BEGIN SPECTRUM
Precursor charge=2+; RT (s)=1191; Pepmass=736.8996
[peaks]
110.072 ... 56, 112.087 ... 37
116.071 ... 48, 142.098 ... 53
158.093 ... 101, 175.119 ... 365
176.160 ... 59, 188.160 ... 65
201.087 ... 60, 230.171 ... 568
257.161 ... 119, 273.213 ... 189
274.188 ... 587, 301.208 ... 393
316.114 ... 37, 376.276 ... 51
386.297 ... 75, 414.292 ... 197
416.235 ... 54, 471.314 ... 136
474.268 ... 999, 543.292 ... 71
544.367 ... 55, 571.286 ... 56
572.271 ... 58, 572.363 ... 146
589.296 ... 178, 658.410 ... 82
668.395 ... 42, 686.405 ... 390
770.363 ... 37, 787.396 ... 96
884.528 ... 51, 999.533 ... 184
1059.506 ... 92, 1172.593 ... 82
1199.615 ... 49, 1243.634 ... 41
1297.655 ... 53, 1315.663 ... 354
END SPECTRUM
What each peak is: 175.119 is y1 +R, 274.188 is y2 +V, 474.268 is y4 +AE, 589.296 is y5 +N[Deamidated], 787.396 is y7 +PT, 1059.506 is y10 +GTN, 1172.593 is y11 +L, 301.208 is b1 +[TMT6plex]-A, 414.292 is b2 +L, 471.314 is b3 +G, 572.363 is b4 +T, 686.405 is b5 +N, 999.533 is b8 +PTN[Deamidated], 1199.615 is b10 +AE, 158.093 is y1-NH3, 257.161 is y2-NH3, 571.286 is y5-H2O, 572.271 is y5-NH3, 770.363 is y7-NH3, 668.395 is b5-H2O, 273.213 is a1, 386.297 is a2, 544.367 is a4, 658.410 is a5, 201.087 is int. AE, 316.114 is int. N[Deamidated]AE, 112.087 is immonium R-NH3, 230.171 is tag ion
Putative peptide: [TMT6plex]-ALGTNPTN[Deamidated]AEVR
Probability: 99%
Modifications: a TMT 6/10/11-plex tag on the N-terminus and deamidation on N8; Chemical formula: C59[13C]4H106N17[15N]O22; Monoisotopic mass: 1471.7834 Da; Precursor mass error: +0.9 ppm; Explained intensity: 85%; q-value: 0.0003; Species: Homo sapiens; Precursor neutral mass: 1471.785 Da

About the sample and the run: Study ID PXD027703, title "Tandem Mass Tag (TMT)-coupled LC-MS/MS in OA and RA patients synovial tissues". Species of origin: Homo sapiens. The proteins underwent trypsin digestion. Data were collected with HCD fragmentation on Q Exactive.